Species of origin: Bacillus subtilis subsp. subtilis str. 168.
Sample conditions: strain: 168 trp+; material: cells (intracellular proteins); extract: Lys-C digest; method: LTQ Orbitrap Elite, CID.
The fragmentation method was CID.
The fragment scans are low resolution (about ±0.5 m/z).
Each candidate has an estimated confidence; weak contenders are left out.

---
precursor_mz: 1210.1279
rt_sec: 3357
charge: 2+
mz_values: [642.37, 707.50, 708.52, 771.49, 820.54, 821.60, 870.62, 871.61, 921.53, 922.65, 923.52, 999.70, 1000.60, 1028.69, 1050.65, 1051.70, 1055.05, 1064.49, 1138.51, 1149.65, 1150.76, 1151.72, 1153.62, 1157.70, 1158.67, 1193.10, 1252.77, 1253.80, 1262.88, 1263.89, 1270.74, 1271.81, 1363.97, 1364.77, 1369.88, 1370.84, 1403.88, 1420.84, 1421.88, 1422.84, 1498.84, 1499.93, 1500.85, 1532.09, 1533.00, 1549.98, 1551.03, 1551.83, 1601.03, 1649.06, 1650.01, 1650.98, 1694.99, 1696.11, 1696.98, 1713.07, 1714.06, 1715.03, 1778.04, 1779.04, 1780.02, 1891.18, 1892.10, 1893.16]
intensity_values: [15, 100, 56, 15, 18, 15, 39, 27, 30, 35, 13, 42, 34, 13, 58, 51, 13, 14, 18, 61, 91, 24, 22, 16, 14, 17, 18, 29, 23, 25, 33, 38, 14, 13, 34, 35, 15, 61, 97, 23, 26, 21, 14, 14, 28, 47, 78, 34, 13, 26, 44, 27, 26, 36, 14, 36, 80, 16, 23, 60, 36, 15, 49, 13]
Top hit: AKDDVIEVEGTIVETLPNAMFK
Estimated probability: 0.99
Error: +2.5 ppm
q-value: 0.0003
From protein: Translation initiation factor IF-1 (infA, P20458)
Taxon: Bacillus subtilis
Neutral mass: 2418.241 Da
Order not fixed by the main ion series: A1-V5, P17-K22
Marked peaks:
| m/z | ion |
|---|---|
| 707.50 | y6 |
| 1420.84 | y13 |
| 1149.65 | y10 |
| 1050.65 | y9 |
| 708.52 | y6 isotope |
| 1549.98 | y14 |
| 999.70 | b9 |
| 870.62 | b8 |
| 1713.07 | b16 |
| 1370.84 | b13 isotope |
| 1000.60 | b9 isotope |
| 1369.88 | b13 |
| 1270.74 | b12 |
| 921.53 | y8 |
| 1253.80 | b12-NH3 |
| 1533.00 | y14-NH3 |
| 871.61 | b8 isotope |
| 1498.84 | b14 |
| 1694.99 | b16-H2O |
| 1649.06 | y15 |
| 1778.04 | y16 |
| 1262.88 | y11 |
| 1499.93 | b14 isotope |
| 820.54 | y7 |
| 1252.77 | b12-H2O |
| 1157.70 | b11 |
| 1891.18 | y17 |
| 771.49 | b7 |
| 1403.88 | y13-NH3 |
| 642.37 | b6 |
| 1158.67 | b11 isotope |
| 1363.97 | y12 |
| 1364.77 | y12 isotope |
| 1028.69 | a10 |